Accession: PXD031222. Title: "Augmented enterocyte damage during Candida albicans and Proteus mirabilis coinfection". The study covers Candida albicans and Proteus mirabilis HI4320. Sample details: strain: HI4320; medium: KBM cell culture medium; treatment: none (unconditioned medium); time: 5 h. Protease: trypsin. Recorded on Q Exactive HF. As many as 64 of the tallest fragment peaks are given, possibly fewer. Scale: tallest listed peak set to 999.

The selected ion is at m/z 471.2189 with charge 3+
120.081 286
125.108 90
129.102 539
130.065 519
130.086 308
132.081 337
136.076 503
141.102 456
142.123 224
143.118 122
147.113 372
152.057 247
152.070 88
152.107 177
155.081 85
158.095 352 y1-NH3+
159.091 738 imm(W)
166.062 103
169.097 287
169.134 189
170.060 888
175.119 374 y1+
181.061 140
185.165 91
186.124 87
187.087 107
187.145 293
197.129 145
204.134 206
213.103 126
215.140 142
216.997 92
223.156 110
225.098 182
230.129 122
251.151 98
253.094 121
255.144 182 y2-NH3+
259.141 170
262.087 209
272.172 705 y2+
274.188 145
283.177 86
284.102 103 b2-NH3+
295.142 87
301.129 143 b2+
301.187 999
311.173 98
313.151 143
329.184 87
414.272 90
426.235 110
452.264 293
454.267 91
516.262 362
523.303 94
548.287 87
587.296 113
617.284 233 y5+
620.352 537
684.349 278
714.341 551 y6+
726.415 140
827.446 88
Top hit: WNM[Oxidation]LHPSEEPR (almost certain)
Mass error: -0.1 ppm | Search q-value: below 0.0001 | From protein: Pyruvate dehydrogenase E1 component (aceE, B4F0Y8) | Position in protein: 776-786 | Taxon: Proteus mirabilis | Observed mass: 1410.635 Da